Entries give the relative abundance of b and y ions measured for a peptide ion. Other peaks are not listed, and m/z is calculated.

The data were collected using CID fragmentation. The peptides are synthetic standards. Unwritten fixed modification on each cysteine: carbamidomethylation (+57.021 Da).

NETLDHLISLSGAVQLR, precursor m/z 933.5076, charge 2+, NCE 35
288.20 1 y2
345.14 3 b3
416.26 12 y3
422.26 1 y8++
458.22 1 b4
512.26 1 b9++
515.33 8 y4
522.31 1 y10++
573.25 5 b5
586.37 6 y5
612.32 1 b11++
643.39 29 y6
647.39 13 y12++
676.35 2 b13++
704.90 3 y13++
710.31 26 b6
730.42 55 y7
761.44 3 y14++
811.96 27 y15++
823.39 65 b7
843.50 26 y8
846.45 1 b16++
876.49 4 y16++
930.54 1 y9
936.48 4 b8
1023.51 8 b9
1043.62 100 y10
1136.59 13 b10
1156.70 44 y11
1223.63 14 b11
1280.65 2 b12
1293.76 33 y12
1351.69 7 b13
1408.79 19 y13
1450.75 9 b14
1521.87 3 y14
1578.81 4 b15
1622.92 1 y15
1691.90 6 b16

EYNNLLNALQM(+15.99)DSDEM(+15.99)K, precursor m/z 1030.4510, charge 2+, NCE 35
293.11 1 b2
294.15 1 y2
407.16 1 b3
423.19 4 y3
508.19 1 y8++
521.20 2 b4
538.22 7 y4
600.25 3 y10++
625.25 12 y5
634.28 13 b5
657.27 1 y11++
740.28 22 y6
747.37 11 b6
770.36 2 y13++
827.38 10 y14++
861.41 7 b7
884.40 9 y15++
887.31 43 y7
932.45 11 b8
965.93 2 y16++
1015.37 48 y8
1045.53 7 b9
1128.45 50 y9
1173.59 9 b10
1199.49 50 y10
1313.53 100 y11
1320.63 8 b11
1426.62 44 y12
1435.65 6 b12
1522.68 5 b13
1539.70 6 y13
1637.71 6 b14
1653.75 3 y14
1766.75 2 b15
1767.79 2 y15
1913.79 2 b16

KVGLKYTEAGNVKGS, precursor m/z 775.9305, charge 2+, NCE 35
228.17 3 b2
285.19 1 b3
291.17 22 y3
381.19 2 y8++
390.23 6 y4
398.28 16 b4
460.27 1 b8++
495.78 1 b9++
504.28 3 y5
513.25 1 y10++
524.30 3 b10++
526.37 26 b5
561.30 14 y6
577.30 4 y11++
581.32 20 b11++
630.85 70 b12++
632.34 27 y7
662.35 27 y13++
689.43 14 b6
694.90 100 b13++
711.88 54 y14++
723.41 71 b14++
761.38 11 y8
790.48 10 b7
862.43 27 y9
919.52 36 b8
990.56 25 b9
1025.49 47 y10
1047.58 11 b10
1153.58 23 y11
1161.63 35 b11
1260.69 84 b12
1266.67 3 y12
1323.69 16 y13
1388.79 1 b13
1422.76 3 y14

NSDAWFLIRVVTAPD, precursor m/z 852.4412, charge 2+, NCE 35
302.13 8 y3
317.11 1 b3
379.21 1 y7++
388.15 1 b4
403.18 5 y4
492.30 1 y9++
502.25 2 y5
552.29 3 b9++
574.23 1 b5
601.32 2 y6
601.82 2 b10++
651.35 5 b11++
658.87 2 y11++
694.39 1 y12++
701.88 5 b12++
721.29 6 b6
737.40 31 b13++
751.90 1 y13++
757.42 16 y7
785.92 41 b14++
834.38 18 b7
870.50 4 y8
947.46 5 b8
983.59 2 y9
1103.56 9 b9
1130.66 3 y10
1202.63 4 b10
1301.70 25 b11
1316.74 1 y11
1387.77 1 y12
1402.75 14 b12
1473.78 100 b13

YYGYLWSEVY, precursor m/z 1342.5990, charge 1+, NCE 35
384.16 1 b3
410.19 1 y3
497.22 3 y4
547.22 1 b4
660.30 6 b5
683.30 13 y5
796.39 3 y6
846.38 29 b6
933.41 6 b7
959.45 1 y7
1016.47 3 y8
1062.46 32 b8
1161.53 100 b9
1179.54 5 y9